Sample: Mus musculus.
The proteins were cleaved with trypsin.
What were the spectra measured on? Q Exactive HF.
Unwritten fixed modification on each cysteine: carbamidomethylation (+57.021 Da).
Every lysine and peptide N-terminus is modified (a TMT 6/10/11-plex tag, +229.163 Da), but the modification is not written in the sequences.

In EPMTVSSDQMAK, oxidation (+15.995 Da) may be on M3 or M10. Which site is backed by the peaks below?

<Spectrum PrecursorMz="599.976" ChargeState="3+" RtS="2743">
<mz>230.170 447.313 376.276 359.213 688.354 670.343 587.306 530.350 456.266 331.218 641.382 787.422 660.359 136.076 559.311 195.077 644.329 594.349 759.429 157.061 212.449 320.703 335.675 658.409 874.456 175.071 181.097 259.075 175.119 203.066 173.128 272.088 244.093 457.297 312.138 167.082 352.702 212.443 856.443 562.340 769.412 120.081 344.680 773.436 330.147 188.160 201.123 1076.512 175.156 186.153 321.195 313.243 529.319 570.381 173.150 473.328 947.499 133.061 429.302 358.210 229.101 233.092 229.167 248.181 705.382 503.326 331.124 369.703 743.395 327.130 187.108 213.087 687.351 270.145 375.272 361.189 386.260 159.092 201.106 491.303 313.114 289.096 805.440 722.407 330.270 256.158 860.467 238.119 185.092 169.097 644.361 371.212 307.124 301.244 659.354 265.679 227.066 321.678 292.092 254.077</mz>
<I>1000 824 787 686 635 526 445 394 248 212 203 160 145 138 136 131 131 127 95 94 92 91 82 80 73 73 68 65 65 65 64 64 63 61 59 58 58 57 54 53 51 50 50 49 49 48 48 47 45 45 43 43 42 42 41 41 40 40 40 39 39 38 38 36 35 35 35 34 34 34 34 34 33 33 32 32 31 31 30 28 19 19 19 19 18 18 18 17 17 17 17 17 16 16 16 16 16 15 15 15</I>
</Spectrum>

The modification sits at M10, so the peptide is EPMTVSSDQM(ox)AK. Putting the modification on M10 matches b3+ at 587.306, b4+ at 688.354 and b5+ at 787.422; putting it on M3 does not.

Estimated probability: 99%
Ions assigned: 376.276 [y1+ +K]; 447.313 [y2+ +A]; 594.349 [y3+ +M(ox)]; 722.407 [y4+ +Q]; 359.213 [b1+ +E]; 456.266 [b2+ +P]; 587.306 [b3+ +M]; 688.354 [b4+ +T]; 787.422 [b5+ +V]; 874.456 [b6+ +S]; 1076.512 [b8+ +SD]; 429.302 [y2-H2O+]; 530.350 [y3-CH4SO+]; 658.409 [y4-CH4SO+]; 705.382 [y4-NH3+]; 773.436 [y5-CH4SO+]; 860.467 [y6-CH4SO+]; 947.499 [y7-CH4SO+]; 670.343 [b4-H2O+]; 769.412 [b5-H2O+]; 856.443 [b6-H2O+]; 331.218 [a1+]; 559.311 [a3+]; 660.359 [a4+]; 759.429 [a5+]; 157.061 [internal-SS-H2O]; 169.097 [internal-VS-H2O]; 173.128 [internal-TV-CO]; 175.071 [internal-SS]; 187.108 [internal-VS]; 201.106 [internal-PM-CO]; 201.123 [internal-TV]; 203.066 [internal-SD]; 229.101 [internal-PM]; 244.093 [internal-DQ]; 312.138 [internal-PMT-H2O]; 313.114 [internal-SDQ-H2O]; 330.147 [internal-PMT]; 331.124 [internal-SDQ]; 230.170 [whole tag]